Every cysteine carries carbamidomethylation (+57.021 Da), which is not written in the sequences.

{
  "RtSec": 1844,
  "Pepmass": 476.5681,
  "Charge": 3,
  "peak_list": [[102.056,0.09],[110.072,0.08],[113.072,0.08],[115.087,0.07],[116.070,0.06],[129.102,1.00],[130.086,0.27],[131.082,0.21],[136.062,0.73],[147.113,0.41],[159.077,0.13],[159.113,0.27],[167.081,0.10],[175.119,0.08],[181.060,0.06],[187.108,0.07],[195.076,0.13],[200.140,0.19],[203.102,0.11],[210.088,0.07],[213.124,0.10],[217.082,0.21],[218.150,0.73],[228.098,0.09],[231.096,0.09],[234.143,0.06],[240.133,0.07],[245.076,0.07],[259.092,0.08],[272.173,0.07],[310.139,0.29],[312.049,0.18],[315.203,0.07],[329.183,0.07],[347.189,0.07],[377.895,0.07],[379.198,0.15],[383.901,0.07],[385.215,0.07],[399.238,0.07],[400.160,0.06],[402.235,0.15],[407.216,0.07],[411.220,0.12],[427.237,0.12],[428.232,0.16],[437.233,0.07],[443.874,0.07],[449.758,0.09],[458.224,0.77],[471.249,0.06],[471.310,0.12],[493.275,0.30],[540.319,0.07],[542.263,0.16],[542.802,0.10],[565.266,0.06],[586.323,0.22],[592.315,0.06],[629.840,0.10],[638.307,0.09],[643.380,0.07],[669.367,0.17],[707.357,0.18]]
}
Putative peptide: ASSVSTKES(+79.97)PARK
Confidence in the match: confident
PTMs: phosphorylation on S9
Error: +0.5 ppm
Neutral mass: 1426.682 Da
Explained peaks: 147.11: y1 +K | 638.31: y5 | 542.26: y9 2+ | 159.08: b2 +AS | 129.10: y1-H2O | 130.09: y1-NH3 | 669.37: y6-H3PO4 | 399.24: y7-H3PO4 2+ | 449.76: y8-H3PO4 2+ | 493.28: y9-H3PO4 2+ | 586.32: y11-H3PO4 2+ | 629.84: y12-H3PO4 2+ | 228.10: b3-H2O | 131.08: a2 | 102.06: immonium E

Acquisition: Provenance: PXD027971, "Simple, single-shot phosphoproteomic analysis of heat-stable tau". Species in the dataset: Macaca mulatta and Rattus norvegicus. Conditions of this sample: material: dorsolateral prefrontal cortex; time: 28.6 years of age; age group: aged; extract: heat-stable fraction, TiO2 phosphopeptide enrichment. Protein digestion was performed with trypsin. The instrument in this experiment was Q Exactive.